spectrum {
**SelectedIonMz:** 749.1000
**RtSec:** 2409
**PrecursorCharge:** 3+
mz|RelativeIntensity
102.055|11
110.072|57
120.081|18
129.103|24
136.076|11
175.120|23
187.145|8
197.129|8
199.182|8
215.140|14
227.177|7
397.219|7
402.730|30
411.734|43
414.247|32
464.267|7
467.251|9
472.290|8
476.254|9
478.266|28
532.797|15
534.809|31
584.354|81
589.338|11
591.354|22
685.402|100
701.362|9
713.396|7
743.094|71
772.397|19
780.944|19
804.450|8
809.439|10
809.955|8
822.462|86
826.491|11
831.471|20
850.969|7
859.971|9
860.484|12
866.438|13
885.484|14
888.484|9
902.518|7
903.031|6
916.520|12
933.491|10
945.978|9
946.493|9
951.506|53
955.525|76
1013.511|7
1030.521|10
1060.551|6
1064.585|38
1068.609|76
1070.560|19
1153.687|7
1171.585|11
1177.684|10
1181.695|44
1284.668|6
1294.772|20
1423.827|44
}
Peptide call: LTVRENLEIILEHTGLPAAR
Assignment confidence: 99%
Molecular formula: C99H169N29O30 | Precursor error: +8.5 ppm | Matched intensity: 83% | Protein: ABC transporter, ATP-binding protein (DVU_1627, Q72BK8) | Taxon: Nitratidesulfovibrio vulgaris | Order not fixed by the main ion series: L1-T2, V3-R4, E5-N6, P17-A19
Labelled peaks:
y1 +R 175.120
y4 +PAA 414.247
y6 +GL 584.354
y7 +T 685.402
y8 +H 822.462
y8^2 411.734
y9 +E 951.506
y9^2 476.254
y10 +L 1064.585
y10^2 532.797
y11 +I 1177.684
y11^2 589.338
y16^2 888.484
b2 +LT 215.140
b6 713.396
b7 +L 826.491
b8 +E 955.525
b8^2 478.266
b9 +I 1068.609
b9^2 534.809
b10 +I 1181.695
b10^2 591.354
b11 +L 1294.772
b12 +E 1423.827
b13^2 +H 780.944
b14^2 +T 831.471
b15^2 +G 859.971
b16^2 +L 916.520
y4-NH3 397.219
y8-H2O 804.450
y8-H2O^2 402.730
y9-H2O 933.491
y9-H2O^2 467.251
b2-H2O 197.129
b15-H2O^2 850.969
a2 187.145
precursor-H2O^3 743.094
int. II-CO 199.182
int. II 227.177
E immonium 102.055
H immonium 110.072

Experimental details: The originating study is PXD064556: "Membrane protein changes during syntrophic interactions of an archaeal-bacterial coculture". Organisms in this study: Nitratidesulfovibrio vulgaris str. Hildenborough and Methanococcus maripaludis S2. Sample conditions: material: whole cells; medium: CCMA medium, anaerobic, 37 °C; time: stationary phase. The proteins underwent trypsin digestion. Peptides were fragmented with HCD and the spectra were recorded on Orbitrap Exploris 480.